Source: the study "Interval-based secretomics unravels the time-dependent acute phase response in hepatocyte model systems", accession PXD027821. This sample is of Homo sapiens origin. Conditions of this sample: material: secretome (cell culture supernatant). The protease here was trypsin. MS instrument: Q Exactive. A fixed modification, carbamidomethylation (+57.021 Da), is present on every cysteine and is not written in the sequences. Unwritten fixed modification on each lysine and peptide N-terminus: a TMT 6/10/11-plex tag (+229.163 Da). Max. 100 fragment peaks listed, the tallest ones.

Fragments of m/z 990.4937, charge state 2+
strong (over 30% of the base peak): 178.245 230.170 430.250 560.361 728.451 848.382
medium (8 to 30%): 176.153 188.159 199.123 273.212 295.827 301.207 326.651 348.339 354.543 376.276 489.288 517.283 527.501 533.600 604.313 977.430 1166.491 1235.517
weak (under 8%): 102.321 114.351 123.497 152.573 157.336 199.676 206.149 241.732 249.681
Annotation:
- 376.276: y1 +K
- 560.361: y3 +PS
- 728.451: y5 +PA
- 301.207: b1 +A
- 430.250: b2 +E
- 517.283: b3 +S
- 604.313: b4 +S
- 848.382: b6 +ED
- 977.430: b7 +E
- 273.212: a1
- 489.288: a3
- 230.170: whole tag
Best hit: AESSEDETSSPAPSK
Confidence: 0.99
PTMs: only the fixed ones | Monoisotopic mass: 1978.9737 Da | Mass error: -0.4 ppm | Matched intensity: 64% | Observed mass: 1978.973 Da | Residues whose order the peaks leave open: E5-D6, T8-S10, P11-A12, P13-S14